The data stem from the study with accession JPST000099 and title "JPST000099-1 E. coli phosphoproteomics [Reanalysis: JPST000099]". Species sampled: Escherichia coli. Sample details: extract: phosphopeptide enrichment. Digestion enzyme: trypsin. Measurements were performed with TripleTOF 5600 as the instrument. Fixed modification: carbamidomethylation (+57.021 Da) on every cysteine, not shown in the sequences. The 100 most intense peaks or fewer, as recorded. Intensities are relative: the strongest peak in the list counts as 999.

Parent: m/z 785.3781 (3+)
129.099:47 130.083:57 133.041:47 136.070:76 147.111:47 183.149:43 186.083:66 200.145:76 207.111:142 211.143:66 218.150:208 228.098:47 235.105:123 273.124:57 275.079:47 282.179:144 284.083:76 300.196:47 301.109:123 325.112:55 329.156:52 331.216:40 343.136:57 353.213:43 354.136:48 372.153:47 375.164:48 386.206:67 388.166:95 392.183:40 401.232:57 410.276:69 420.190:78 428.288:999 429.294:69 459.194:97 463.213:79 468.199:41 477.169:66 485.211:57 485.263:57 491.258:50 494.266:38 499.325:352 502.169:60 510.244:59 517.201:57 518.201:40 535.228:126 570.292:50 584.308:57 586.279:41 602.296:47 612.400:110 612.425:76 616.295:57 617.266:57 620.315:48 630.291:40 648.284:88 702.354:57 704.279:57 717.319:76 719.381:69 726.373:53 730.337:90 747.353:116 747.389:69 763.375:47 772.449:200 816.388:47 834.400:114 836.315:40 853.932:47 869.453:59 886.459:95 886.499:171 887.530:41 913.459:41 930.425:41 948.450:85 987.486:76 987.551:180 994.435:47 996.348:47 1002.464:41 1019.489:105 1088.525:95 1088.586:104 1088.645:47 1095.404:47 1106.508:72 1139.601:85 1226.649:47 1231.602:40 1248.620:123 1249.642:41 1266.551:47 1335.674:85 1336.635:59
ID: YAGQDIVSNASCTTNCLAPLAK
P(correct): 0.99
Mods: only the fixed ones
Formula: C98H160N28O35S2
Theoretical neutral mass: 2353.1042 Da
Error: +3.5 ppm
Intensity explained: 55%
Cleavages seen: 17 of 21
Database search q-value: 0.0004
Protein match: Glyceraldehyde-3-phosphate dehydrogenase A (gapA, P0A9B4)
Residues: 139-160
Protein's organism: Escherichia coli
Residues whose order the peaks leave open: Y1-A2, G3-Q4, D5-I6, P19-L20
Ions assigned: y1 at 147.111, int PL-CO at 183.149, a2 at 207.111, int PL at 211.143, y2 at 218.150, b2 at 235.105, int NC at 275.079, int AGQD at 372.153, int NCL at 388.166, y4-H2O at 410.276, b4 at 420.190, y4 at 428.288, y4+i at 429.294, y9-H2O²⁺ at 485.263, y9²⁺ at 494.266, y5 at 499.325, b5-H2O at 517.201, b5-H2O+i at 518.201, y6 at 612.400, y11-NH3²⁺ at 616.295, b6-H2O at 630.291, b7-NH3 at 730.337, b7 at 747.353, y7 at 772.449, b8-H2O at 816.388, b8 at 834.400, y16²⁺ at 853.932, y8-NH3 at 869.453, y8 at 886.499, b9-H2O at 930.425, b9 at 948.450, y9 at 987.551, b10-NH3 at 1002.464, b10 at 1019.489, b11-H2O at 1088.525, y10 at 1088.586, b11 at 1106.508, y11-NH3 at 1231.602, y11 at 1248.620, b12 at 1266.551